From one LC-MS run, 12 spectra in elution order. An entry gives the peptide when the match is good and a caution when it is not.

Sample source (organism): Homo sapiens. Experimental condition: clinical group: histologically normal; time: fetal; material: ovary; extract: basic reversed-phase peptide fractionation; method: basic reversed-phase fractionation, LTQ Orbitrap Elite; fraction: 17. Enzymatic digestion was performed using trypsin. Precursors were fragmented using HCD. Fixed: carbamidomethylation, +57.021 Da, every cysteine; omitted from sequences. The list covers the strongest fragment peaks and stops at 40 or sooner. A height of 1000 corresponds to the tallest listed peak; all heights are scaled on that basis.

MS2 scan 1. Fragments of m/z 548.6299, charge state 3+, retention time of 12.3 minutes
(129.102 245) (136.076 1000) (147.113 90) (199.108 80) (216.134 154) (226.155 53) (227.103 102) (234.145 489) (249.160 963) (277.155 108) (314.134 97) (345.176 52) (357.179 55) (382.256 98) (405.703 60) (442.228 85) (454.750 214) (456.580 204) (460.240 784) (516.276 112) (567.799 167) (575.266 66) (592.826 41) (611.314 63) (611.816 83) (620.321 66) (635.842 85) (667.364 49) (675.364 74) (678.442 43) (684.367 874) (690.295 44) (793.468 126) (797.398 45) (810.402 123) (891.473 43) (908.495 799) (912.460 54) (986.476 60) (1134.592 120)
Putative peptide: YLPKRPAKDDPESK (high)
Marked peaks: [(147.11, "y1"), (234.15, "y2"), (460.24, "y4"), (575.27, "y5"), (690.30, "y6"), (986.48, "y9"), (635.84, "y11^2"), (684.37, "y12^2"), (456.58, "y12^3"), (277.16, "b2"), (592.83, "b10^2"), (129.10, "y1-H2O"), (216.13, "y2-H2O"), (345.18, "y3-H2O"), (442.23, "y4-H2O"), (675.36, "y12-H2O^2"), (249.16, "a2"), (199.11, "int(PE-CO)"), (226.16, "int(PK)"), (227.10, "int(PE)"), (314.13, "int(PES)"), (382.26, "int(PKR)"), (678.44, "int(PKRPAK)"), (136.08, "immonium Y")]

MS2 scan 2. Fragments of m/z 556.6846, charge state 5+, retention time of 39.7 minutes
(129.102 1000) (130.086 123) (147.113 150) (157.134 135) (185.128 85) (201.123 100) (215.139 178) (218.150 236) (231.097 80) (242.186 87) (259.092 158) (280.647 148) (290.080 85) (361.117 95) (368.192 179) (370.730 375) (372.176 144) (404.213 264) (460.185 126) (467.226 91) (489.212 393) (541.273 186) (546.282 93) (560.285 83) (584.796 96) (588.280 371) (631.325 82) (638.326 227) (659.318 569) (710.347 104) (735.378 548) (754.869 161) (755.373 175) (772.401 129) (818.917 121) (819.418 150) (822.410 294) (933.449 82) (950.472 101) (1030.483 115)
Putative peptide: KACEVALEEIKAETEKQSPPHGEAK (high)
Marked peaks: [(147.11, "y1"), (218.15, "y2"), (404.21, "y4"), (541.27, "y5"), (638.33, "y6"), (735.38, "y7"), (368.19, "y7^2"), (822.41, "y8"), (950.47, "y9"), (754.87, "y14^2"), (818.92, "y15^2"), (546.28, "y15^3"), (489.21, "b4"), (588.28, "b5"), (659.32, "b6"), (772.40, "b7"), (1030.48, "b9"), (129.10, "y1-H2O"), (130.09, "y1-NH3"), (201.12, "y2-NH3"), (933.45, "y9-NH3"), (467.23, "y9-NH3^2"), (710.35, "y13-H2O^2"), (755.37, "b7-NH3"), (560.29, "a5"), (631.33, "a6"), (157.13, "int(AL-CO)"), (185.13, "int(AL)"), (231.10, "int(ET)"), (242.19, "int(IK)"), (259.09, "int(EE)"), (290.08, "int(CE)"), (361.12, "int(ACE)"), (372.18, "int(LEE)"), (460.19, "int(ACEV)"), (819.42, "y15^2 M+1")]

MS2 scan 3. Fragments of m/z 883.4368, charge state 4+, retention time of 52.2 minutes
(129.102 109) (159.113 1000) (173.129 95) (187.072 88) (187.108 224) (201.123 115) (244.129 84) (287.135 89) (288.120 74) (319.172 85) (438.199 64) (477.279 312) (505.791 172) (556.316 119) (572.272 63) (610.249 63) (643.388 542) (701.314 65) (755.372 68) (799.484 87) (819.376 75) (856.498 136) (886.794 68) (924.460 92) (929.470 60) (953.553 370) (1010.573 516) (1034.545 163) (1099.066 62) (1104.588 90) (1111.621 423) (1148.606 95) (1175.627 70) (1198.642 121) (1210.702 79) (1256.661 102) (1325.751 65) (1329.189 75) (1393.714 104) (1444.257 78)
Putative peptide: SVGDGETVEFDVVEGEKGAEATNVTGPGGVPVKGSR (fairly high)
Marked peaks: [(319.17, "y3"), (643.39, "y6"), (799.48, "y8"), (856.50, "y9"), (953.55, "y10"), (477.28, "y10^2"), (1010.57, "y11"), (505.79, "y11^2"), (1111.62, "y12"), (556.32, "y12^2"), (1210.70, "y13"), (1034.55, "y22^2"), (1099.07, "y23^2"), (1148.61, "y24^2"), (1329.19, "y27^2"), (1393.71, "y28^2"), (929.47, "y28^3"), (187.11, "b2"), (244.13, "b3"), (159.11, "a2"), (173.13, "int(TV-CO)"), (187.07, "int(GE)"), (201.12, "int(TV)"), (287.14, "int(ATN)"), (288.12, "int(GET)")]

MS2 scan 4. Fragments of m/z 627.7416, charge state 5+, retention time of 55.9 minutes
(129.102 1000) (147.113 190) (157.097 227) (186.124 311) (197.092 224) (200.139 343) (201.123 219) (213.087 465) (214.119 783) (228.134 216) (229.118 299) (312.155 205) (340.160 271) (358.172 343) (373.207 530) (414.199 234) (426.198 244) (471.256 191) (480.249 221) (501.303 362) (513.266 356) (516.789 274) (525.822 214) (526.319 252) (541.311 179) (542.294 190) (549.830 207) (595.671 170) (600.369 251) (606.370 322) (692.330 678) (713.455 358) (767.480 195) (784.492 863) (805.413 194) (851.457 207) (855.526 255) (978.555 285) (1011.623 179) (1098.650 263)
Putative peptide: VNVEAPDVNLEGLGGKLKGPDVKLPDM[Oxidation]SVK (fairly high)
Marked peaks: [(147.11, "y1"), (480.25, "y4"), (692.33, "y6"), (805.41, "y7"), (516.79, "y9^2"), (595.67, "y17^3"), (214.12, "b2"), (513.27, "b5"), (129.10, "y1-H2O"), (197.09, "b2-NH3"), (186.12, "a2"), (228.13, "int(GLG)"), (312.16, "int(PDV)"), (414.20, "int(NVEA)"), (426.20, "int(PDVN)")]

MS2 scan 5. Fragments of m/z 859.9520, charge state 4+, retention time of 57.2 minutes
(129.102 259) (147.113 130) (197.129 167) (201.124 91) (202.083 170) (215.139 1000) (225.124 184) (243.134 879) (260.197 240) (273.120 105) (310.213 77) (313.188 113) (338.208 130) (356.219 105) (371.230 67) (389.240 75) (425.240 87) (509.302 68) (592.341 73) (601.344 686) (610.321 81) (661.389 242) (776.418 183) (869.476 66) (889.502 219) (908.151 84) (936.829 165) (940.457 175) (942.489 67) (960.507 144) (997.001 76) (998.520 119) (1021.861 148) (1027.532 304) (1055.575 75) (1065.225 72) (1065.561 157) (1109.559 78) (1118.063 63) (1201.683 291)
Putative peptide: ELISNASDALDKIRYESLTDPSKLDSGKELK via the M+1 peak (fairly high)
Marked peaks: [(147.11, "y1"), (260.20, "y2"), (389.24, "y3"), (661.39, "y6"), (776.42, "y7"), (889.50, "y8"), (509.30, "y9^2"), (1201.68, "y11"), (601.34, "y11^2"), (869.48, "y23^3"), (936.83, "y25^3"), (960.51, "y26^3"), (998.52, "y27^3"), (1027.53, "y28^3"), (1065.23, "y29^3"), (243.13, "b2"), (356.22, "b3"), (1118.06, "b20^2"), (129.10, "y1-H2O"), (371.23, "y3-H2O"), (592.34, "y11-H2O^2"), (225.12, "b2-H2O"), (338.21, "b3-H2O"), (425.24, "b4-H2O"), (610.32, "b6-H2O"), (1109.56, "b20-NH3^2"), (215.14, "a2"), (201.12, "int(IS)"), (202.08, "int(SN)"), (273.12, "int(SNA)"), (313.19, "int(PSK)"), (1065.56, "y29^3 M+1")]

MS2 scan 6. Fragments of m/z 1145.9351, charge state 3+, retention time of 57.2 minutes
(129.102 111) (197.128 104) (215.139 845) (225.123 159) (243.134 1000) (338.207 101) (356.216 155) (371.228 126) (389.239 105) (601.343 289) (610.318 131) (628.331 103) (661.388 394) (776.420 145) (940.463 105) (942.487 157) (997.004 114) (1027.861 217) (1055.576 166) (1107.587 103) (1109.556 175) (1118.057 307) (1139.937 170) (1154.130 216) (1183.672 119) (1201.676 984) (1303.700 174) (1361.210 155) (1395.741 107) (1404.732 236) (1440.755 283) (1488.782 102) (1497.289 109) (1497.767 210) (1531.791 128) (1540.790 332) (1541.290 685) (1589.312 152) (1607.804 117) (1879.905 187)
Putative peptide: ELISNASDALDKIRYESLTDPSKLDSGKELK (fairly high)
Marked peaks: [(389.24, "y3"), (661.39, "y6"), (776.42, "y7"), (1201.68, "y11"), (601.34, "y11^2"), (1154.13, "y20^2"), (1303.70, "y23^2"), (1361.21, "y24^2"), (1404.73, "y25^2"), (1540.79, "y28^2"), (243.13, "b2"), (356.22, "b3"), (628.33, "b6"), (1118.06, "b20^2"), (129.10, "y1-H2O"), (371.23, "y3-H2O"), (1183.67, "y11-H2O"), (1395.74, "y25-H2O^2"), (1531.79, "y28-H2O^2"), (225.12, "b2-H2O"), (338.21, "b3-H2O"), (610.32, "b6-H2O"), (1109.56, "b20-NH3^2"), (215.14, "a2"), (1139.94, "prec-H2O^3"), (1541.29, "y28^2 M+1")]

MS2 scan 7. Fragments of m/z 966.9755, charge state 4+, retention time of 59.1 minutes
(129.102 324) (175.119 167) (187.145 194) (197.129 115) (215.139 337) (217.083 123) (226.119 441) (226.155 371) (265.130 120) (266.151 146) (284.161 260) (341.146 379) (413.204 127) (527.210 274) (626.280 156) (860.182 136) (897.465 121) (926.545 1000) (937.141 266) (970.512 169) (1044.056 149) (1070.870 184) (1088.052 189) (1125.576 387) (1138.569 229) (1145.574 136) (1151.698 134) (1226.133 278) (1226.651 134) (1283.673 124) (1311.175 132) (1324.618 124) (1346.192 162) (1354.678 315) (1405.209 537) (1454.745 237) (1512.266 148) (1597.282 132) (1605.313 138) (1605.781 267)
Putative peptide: ITSEPQDADVTSGNTVYFTCRAEGNPKPEIIWLR (fairly high)
Marked peaks: [(175.12, "y1"), (926.55, "y7"), (1151.70, "y9"), (970.51, "y16^2"), (1044.06, "y17^2"), (1125.58, "y18^2"), (1311.18, "y22^2"), (1354.68, "y23^2"), (1405.21, "y24^2"), (937.14, "y24^3"), (1454.75, "y25^2"), (1512.27, "y26^2"), (1605.31, "y28^2"), (1145.57, "y30^3"), (215.14, "b2"), (1346.19, "y23-NH3^2"), (197.13, "b2-H2O"), (284.16, "b3-H2O"), (413.20, "b4-H2O"), (187.15, "a2"), (217.08, "int(SE)"), (226.12, "int(PQ)"), (226.16, "int(PK)"), (341.15, "int(PQD)"), (527.21, "int(PQDAD)"), (626.28, "int(PQDADV)")]

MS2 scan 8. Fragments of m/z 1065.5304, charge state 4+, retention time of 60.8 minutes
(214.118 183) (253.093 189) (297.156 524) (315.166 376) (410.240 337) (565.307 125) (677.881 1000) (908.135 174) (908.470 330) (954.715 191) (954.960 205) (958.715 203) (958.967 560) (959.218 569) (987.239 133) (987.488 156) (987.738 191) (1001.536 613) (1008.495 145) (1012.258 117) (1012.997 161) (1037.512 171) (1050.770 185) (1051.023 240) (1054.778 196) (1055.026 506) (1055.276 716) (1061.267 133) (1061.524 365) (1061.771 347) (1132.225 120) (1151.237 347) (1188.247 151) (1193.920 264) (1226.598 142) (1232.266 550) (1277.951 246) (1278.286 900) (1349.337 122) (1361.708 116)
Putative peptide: [Carbamyl]-AVTLHDQGTAQWADLSSQFYLREEDIGKNRAEVSQPR (fairly high)
Marked peaks: [(677.88, "y12^2"), (1361.71, "y23^2"), (908.14, "y23^3"), (1132.23, "y29^3"), (1151.24, "y30^3"), (1193.92, "y31^3"), (1232.27, "y32^3"), (1277.95, "y33^3"), (1349.34, "y35^3"), (214.12, "b2"), (315.17, "b3"), (565.31, "b5"), (297.16, "b3-H2O"), (410.24, "b4-H2O"), (1061.27, "prec-NH3^4"), (908.47, "y23^3 M+1"), (1061.52, "prec-NH3^4 M+1"), (1061.77, "prec-NH3^4 M+2"), (1278.29, "y33^3 M+1")]

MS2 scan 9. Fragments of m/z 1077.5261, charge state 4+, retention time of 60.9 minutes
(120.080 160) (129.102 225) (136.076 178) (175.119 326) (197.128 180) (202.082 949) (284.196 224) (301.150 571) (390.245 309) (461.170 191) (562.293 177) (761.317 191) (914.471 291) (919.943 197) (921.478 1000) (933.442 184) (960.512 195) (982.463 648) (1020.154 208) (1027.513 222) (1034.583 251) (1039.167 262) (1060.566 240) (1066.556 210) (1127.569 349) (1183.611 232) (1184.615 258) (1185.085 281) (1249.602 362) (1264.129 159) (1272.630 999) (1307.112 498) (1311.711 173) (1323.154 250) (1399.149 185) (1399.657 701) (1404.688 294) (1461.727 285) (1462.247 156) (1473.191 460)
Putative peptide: SNVVDDMVQSNPVLYTPGEEPDHCVVIKYVPYVGDSKR via the M+1 peak (fairly high)
Marked peaks: [(175.12, "y1"), (390.25, "y3"), (562.29, "y5"), (921.48, "y8"), (1183.61, "y10"), (1311.71, "y11"), (960.51, "y16^2"), (1066.56, "y18^2"), (1272.63, "y22^2"), (1323.15, "y23^2"), (1404.69, "y24^2"), (202.08, "b2"), (301.15, "b3"), (761.32, "b7"), (197.13, "int(PV)"), (461.17, "int(VDDM)"), (136.08, "immonium Y"), (1184.62, "y10 M+1")]

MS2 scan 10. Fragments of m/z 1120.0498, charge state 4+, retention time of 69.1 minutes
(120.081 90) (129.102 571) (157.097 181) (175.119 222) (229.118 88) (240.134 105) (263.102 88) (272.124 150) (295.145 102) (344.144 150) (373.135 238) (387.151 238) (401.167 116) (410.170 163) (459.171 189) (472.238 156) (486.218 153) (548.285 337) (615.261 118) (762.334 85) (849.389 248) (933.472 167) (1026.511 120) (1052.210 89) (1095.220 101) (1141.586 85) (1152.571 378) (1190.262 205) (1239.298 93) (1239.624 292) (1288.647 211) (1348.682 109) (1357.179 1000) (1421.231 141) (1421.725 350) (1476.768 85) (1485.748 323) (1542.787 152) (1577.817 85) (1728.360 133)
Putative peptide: GVDDLDFFIGDEAIEKPTYATKWPIRHGIVEDWDLMER (fairly high)
Marked peaks: [(175.12, "y1"), (548.29, "y4"), (849.39, "y6"), (933.47, "y15^2"), (1026.51, "y16^2"), (1357.18, "y22^2"), (1421.23, "y23^2"), (1485.75, "y24^2"), (1577.82, "y26^2"), (1052.21, "y26^3"), (1095.22, "y27^3"), (1728.36, "y29^2"), (1152.57, "y29^3"), (1190.26, "y30^3"), (1239.30, "y31^3"), (157.10, "b2"), (272.12, "b3"), (387.15, "b4"), (615.26, "b6"), (762.33, "b7"), (1348.68, "y22-NH3^2"), (129.10, "a2"), (229.12, "int(DL)"), (263.10, "int(DF)"), (295.15, "int(FF)"), (344.14, "int(DDL)"), (373.14, "int(GDEA)"), (410.17, "int(DFF)"), (459.17, "int(DDLD)"), (120.08, "immonium F"), (1239.62, "y31^3 M+1"), (1421.73, "y23^2 M+1")]

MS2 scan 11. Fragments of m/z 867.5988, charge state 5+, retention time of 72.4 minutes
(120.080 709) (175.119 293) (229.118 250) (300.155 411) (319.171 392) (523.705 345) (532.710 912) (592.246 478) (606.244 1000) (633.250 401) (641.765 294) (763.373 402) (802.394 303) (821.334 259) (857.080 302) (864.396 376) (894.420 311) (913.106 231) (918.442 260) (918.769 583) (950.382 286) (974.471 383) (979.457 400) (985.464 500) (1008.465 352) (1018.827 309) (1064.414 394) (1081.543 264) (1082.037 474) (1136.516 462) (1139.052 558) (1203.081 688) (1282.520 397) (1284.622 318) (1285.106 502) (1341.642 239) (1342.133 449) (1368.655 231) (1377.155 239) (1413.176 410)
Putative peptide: QMREM[Oxidation]EENFAVEAANYQDTIGRLQDEIQNMKEEMAR (low); else QM[Oxidation]REMEENFAVEAANYQDTIGRLQDEIQNMKEEMAR (low)
The site of the modification is ambiguous.
Marked peaks (top candidate): [(175.12, "y1"), (763.37, "y6"), (894.42, "y7"), (1008.47, "y8"), (1136.52, "y9"), (974.47, "y16^2"), (1081.54, "y18^2"), (1139.05, "y19^2"), (1203.08, "y20^2"), (802.39, "y20^3"), (1284.62, "y21^2"), (1341.64, "y22^2"), (1377.16, "y23^2"), (918.44, "y23^3"), (821.33, "b6"), (950.38, "b7"), (1064.41, "b8"), (532.71, "b8^2"), (606.24, "b9^2"), (1282.52, "b10"), (641.77, "b10^2"), (1368.66, "y23-NH3^2"), (523.71, "b8-H2O^2"), (633.25, "b10-NH3^2"), (229.12, "int(VE)"), (300.16, "int(AVE)"), (120.08, "immonium F"), (918.77, "y23^3 M+1"), (1082.04, "y18^2 M+1"), (1342.13, "y22^2 M+1")]

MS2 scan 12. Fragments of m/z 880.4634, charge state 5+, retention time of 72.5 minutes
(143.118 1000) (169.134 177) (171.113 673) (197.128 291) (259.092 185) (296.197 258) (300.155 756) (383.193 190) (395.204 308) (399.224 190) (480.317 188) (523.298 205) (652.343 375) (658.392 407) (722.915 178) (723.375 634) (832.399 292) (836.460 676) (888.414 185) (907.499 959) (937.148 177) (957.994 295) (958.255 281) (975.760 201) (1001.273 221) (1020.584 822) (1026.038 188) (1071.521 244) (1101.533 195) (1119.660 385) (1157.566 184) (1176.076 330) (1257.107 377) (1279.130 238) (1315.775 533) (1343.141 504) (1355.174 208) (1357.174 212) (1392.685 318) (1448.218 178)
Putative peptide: GLEVTAYSPLGSSDRAWRDPDEPVLLEEPVVLALAEKYGR (fairly high)
Marked peaks: [(395.20, "y3"), (523.30, "y4"), (652.34, "y5"), (723.38, "y6"), (836.46, "y7"), (907.50, "y8"), (1020.58, "y9"), (1119.66, "y10"), (1315.78, "y12"), (658.39, "y12^2"), (722.92, "y13^2"), (171.11, "b2"), (300.16, "b3"), (399.22, "b4"), (1071.52, "b20-NH3^2"), (143.12, "a2"), (169.13, "int(PV-CO)"), (197.13, "int(PV)"), (259.09, "int(EE)"), (296.20, "int(PVV)"), (480.32, "int(PVVLA)")]